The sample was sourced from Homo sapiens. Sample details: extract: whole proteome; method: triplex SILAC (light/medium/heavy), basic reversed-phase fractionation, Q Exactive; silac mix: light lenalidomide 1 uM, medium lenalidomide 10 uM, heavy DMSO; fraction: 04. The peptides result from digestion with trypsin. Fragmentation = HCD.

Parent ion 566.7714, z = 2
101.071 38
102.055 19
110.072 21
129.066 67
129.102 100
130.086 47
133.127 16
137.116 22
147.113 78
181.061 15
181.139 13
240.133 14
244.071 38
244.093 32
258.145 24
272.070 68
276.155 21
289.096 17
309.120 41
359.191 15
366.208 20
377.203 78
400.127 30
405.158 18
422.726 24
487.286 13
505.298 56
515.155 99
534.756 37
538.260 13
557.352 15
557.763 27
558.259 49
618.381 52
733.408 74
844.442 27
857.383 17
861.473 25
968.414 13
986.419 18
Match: [-17.0265]-QC[+57.0215]QDLKTEK
Confidence: very high
Monoisotopic mass: 1131.5230 Da
Intensity explained: 75%
Protein match: Nuclear mitotic apparatus protein 1 (NUMA1, Q14980)
Location: 298-306
Protein's organism: Homo sapiens
Marked peaks: y1+ 147.113 | y2+ 276.155 | y3+ 377.203 | y4+ 505.298 | y5+ 618.381 | y6+ 733.408 | y7+ 861.473 | b2+ 272.070 | b3+ 400.127 | b4+ 515.155 | b7+ 857.383 | b8+ 986.419 | y1-H2O+ 129.102 | y1-NH3+ 130.086 | y2-H2O+ 258.145 | y3-H2O+ 359.191 | y4-H2O+ 487.286 | y7-NH3+ 844.442 | y7-NH3++ 422.726 | b8-H2O+ 968.414 | precursor-H2O++ 557.763 | precursor-NH3++ 558.259 | int(QD) 244.093 | int(C[+57.0215]Q) 289.096 | Q immonium 101.071 | E immonium 102.055